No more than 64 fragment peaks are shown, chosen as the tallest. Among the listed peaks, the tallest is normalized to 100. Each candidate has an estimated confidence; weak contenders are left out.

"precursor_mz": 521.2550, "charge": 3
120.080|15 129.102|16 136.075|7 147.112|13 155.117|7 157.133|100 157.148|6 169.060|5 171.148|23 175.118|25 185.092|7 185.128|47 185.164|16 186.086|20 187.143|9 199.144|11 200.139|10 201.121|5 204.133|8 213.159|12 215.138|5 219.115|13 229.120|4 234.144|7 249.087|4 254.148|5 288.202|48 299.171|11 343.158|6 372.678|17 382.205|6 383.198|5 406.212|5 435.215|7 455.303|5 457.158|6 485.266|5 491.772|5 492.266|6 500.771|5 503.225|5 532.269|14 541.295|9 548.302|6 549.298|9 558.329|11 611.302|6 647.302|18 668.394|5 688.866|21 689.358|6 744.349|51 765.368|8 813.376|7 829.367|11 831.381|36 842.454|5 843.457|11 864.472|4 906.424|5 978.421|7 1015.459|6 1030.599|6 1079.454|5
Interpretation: ALANLTM(+15.99)SPDEDLR
Assignment confidence: very high, 99%
Backbone bonds with an ion: 9 of 13 | Taxon: Caenorhabditis elegans | Observed mass: 1560.743 Da | Order not fixed by the main ion series: A1-L2, A3-L5, E11-D12
Fragment assignments: a2 157.133, y1 175.118, internal-SP 185.092, b2 185.128, internal-AN 186.086, internal-LT-CO 187.143, internal-DL-CO 201.121, internal-LT 215.138, internal-DL 229.120, y2 288.202, internal-LAN 299.171, y6²⁺ 372.678, y4 532.269, y5 647.302, y6 744.349, y7-H2O 813.376, y7 831.381, y8 978.421, y9-CH4SO 1015.459, y9 1079.454

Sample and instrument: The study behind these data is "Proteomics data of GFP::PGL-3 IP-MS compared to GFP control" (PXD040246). Organism of origin: Caenorhabditis elegans. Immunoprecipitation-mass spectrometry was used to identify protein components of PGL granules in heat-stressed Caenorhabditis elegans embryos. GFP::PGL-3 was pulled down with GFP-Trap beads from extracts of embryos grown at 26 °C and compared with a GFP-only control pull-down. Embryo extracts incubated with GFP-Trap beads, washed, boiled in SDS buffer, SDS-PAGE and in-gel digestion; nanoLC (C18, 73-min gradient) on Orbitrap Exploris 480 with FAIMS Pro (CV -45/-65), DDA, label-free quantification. The digest was prepared with trypsin. Mass spectrometer: Orbitrap Exploris 480. Fragmentation method: HCD.